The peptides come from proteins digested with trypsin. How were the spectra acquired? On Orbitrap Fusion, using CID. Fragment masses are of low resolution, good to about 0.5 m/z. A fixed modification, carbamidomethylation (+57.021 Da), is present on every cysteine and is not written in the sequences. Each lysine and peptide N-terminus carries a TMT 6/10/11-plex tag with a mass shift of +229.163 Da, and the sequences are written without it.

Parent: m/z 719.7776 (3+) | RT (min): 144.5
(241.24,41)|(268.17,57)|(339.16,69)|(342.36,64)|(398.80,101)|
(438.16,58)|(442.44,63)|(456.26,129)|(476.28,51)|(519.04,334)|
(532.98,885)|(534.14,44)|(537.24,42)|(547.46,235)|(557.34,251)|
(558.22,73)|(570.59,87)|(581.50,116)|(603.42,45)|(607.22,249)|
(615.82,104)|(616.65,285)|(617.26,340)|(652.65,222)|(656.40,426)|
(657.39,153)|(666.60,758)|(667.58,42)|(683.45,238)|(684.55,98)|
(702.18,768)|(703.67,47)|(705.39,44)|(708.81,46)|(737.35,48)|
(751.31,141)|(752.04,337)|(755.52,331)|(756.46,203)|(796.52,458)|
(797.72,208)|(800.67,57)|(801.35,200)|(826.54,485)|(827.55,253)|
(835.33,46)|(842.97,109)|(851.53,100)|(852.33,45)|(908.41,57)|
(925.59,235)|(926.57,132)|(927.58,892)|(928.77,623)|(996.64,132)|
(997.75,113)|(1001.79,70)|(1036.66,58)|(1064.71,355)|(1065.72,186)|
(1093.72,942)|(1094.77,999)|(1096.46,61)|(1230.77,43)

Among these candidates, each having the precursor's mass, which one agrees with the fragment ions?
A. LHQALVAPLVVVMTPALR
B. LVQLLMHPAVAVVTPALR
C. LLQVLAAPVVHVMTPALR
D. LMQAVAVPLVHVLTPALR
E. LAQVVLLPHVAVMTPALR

LVQLLMHPAVAVVTPALR, listed as B. Ion types: b and y; matched: 6 for A, 26 for B, 7 for C, 6 for D and 8 for E.

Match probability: 99%
Fragment ions:
| m/z | ion |
|---|---|
| 398.80 | b(5)++ |
| 442.44 | b(2) |
| 456.26 | y(4) |
| 532.98 | b(7)++ |
| 547.46 | y(11)++ |
| 557.34 | y(5) |
| 558.22 | y(5) iso1 |
| 581.50 | b(8)++ |
| 615.82 | y(12)++ |
| 617.26 | b(9)++ |
| 656.40 | y(6) |
| 657.39 | y(6) iso1 |
| 666.60 | b(10)++ |
| 683.45 | b(4) |
| 684.55 | b(4) iso1 |
| 702.18 | b(11)++ |
| 751.31 | b(12)++ |
| 755.52 | y(7) |
| 756.46 | y(7) iso1 |
| 796.52 | b(5) |
| 801.35 | b(13)++ |
| 826.54 | y(8) |
| 827.55 | y(8) iso1 |
| 842.97 | b(14)-NH3++ or b(14)-H2O++ |
| 851.53 | b(14)++ |
| 925.59 | y(9) |
| 926.57 | y(9) iso1 |
| 927.58 | b(6) |
| 928.77 | b(6) iso1 |
| 996.64 | y(10) |
| 1036.66 | a(7) |
| 1064.71 | b(7) |
| 1065.72 | b(7) iso1 |
| 1093.72 | y(11) |
| 1230.77 | y(12) |